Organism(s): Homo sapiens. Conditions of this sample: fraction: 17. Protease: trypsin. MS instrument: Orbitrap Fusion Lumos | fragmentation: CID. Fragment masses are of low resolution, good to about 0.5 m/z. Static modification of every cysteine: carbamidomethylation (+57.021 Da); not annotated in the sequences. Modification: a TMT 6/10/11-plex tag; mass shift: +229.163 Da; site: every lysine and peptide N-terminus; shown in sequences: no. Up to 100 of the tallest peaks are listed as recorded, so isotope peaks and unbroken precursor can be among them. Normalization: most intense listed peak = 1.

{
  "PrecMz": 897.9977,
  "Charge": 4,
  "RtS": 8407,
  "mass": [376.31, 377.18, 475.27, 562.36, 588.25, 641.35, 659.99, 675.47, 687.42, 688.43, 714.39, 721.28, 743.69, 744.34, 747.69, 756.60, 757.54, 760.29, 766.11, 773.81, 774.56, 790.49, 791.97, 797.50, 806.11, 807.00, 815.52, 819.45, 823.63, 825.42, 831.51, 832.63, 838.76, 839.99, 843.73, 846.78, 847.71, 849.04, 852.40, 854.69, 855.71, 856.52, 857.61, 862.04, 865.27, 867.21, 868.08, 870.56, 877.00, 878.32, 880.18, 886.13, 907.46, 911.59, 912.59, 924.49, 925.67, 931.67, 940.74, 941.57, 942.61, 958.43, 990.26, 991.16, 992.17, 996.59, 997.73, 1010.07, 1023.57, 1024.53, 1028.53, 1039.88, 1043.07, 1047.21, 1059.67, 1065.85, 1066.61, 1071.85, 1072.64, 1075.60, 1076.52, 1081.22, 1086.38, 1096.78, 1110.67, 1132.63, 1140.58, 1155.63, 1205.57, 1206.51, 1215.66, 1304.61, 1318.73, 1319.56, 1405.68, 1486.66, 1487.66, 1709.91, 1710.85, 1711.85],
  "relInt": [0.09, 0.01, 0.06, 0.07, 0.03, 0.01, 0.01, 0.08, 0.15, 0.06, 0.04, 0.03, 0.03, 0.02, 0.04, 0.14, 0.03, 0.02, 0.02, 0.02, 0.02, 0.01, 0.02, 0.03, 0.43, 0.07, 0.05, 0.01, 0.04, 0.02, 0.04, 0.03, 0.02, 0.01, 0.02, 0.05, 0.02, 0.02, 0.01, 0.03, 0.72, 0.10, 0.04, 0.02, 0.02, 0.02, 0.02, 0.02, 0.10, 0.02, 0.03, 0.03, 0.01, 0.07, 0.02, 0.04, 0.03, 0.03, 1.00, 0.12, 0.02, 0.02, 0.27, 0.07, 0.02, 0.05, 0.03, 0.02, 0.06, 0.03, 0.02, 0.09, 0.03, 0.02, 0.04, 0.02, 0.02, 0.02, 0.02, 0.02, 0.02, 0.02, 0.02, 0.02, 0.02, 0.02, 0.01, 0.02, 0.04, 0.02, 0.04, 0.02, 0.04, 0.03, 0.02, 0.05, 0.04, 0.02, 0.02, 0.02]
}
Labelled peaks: {"376.31": "y_1", "562.36": "y_3", "675.47": "y_4", "831.51": "y_6", "940.74": "y_16++", "990.26": "y_17++", "1039.88": "y_18++", "588.25": "b_3", "687.42": "b_4", "996.59": "b_7", "1110.67": "b_8", "806.11": "b_13++", "1709.91": "b_14", "855.71": "b_14++", "756.60": "b_12++ or y_5-H2O", "377.18": "y_1 isotope", "688.43": "b_4 isotope", "832.63": "y_6 isotope", "997.73": "b_7 isotope", "1710.85": "b_14 isotope"}
Leading candidate: MNIVPIVNTNDAVVPPAEPNSDLQGVISVK (confidence 0.99)
Mods: only the fixed ones
Calculated monoisotopic mass: 3587.9639 Da
Mass error: -0.6 ppm
Intensity explained: 58%
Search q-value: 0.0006
From protein: Isoform Short of Delta-1-pyrroline-5-carboxylate synthase (ALDH18A1, P54886-2)
Organism: Homo sapiens
Neutral mass: 3587.962 Da
Residues the ladder does not order: M1-I3, P5-V7, T9-A12, P15-Q24, G25-V26, S28-V29